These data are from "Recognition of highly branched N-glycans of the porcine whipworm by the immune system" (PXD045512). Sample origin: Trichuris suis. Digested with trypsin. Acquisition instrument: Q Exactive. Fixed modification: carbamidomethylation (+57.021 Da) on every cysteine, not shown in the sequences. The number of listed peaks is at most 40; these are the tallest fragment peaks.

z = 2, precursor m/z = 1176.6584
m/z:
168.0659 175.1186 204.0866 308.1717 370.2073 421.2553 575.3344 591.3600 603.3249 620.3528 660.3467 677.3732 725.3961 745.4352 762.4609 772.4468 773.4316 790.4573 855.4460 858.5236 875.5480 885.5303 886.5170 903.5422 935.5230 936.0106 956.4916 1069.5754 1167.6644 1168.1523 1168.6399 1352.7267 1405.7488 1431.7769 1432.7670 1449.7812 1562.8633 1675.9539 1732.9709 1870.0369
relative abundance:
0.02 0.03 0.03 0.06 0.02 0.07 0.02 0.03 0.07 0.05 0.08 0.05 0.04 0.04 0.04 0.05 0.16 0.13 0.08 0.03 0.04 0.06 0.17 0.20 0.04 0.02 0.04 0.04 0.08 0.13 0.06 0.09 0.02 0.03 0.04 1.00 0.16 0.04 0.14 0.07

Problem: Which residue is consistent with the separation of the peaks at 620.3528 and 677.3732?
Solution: Here the gap is 57.0204, a match for glycine (G) with its residue mass of 57.0215.

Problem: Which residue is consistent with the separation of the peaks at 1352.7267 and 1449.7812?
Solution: Measured gap 97.0545 versus residue mass 97.0528: a match to proline (P).

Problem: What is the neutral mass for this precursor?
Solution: Mass (neutral) 2351.302 Da, computed as (m/z − 1.00728) × 2.

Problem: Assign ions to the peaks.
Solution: 1449.78 is y13; 903.54 is b9; 886.52 is b9-NH3; 773.43 is b8-NH3; 1562.86 is y14; 1732.97 is y16; 790.46 is b8; 1168.15 is p-NH3++; 1352.73 is y12; 660.35 is b7-NH3; 1167.66 is p-H2O++; 855.45 is y7; 421.26 is internal-LGIH; 603.32 is b6-NH3; 1870.04 is y17; 885.53 is b9-H2O; 1168.64 is y10; 308.17 is internal-GIH; 620.35 is b6; 677.37 is b7; 772.45 is b8-H2O; 1432.77 is y13-NH3; 762.46 is a8; 935.52 is y17++; 956.49 is y8; 725.40 is y13++; 1069.58 is y9; 875.55 is a9; 1675.95 is y15; 1431.78 is y13-H2O; 175.12 is y1; 370.21 is b4

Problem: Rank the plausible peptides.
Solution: QALGIHGLLPPSVLTPQQQAQR
How sure: 0.99

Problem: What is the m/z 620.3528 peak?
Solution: The signal at m/z 620.3528 is annotated b6: the first 6 residues (QALGIH), charge 1+.

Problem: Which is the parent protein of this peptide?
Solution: Malic enzyme (M514_03287, A0A085NL52), residues 63 to 84.

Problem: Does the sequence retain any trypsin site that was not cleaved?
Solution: Zero.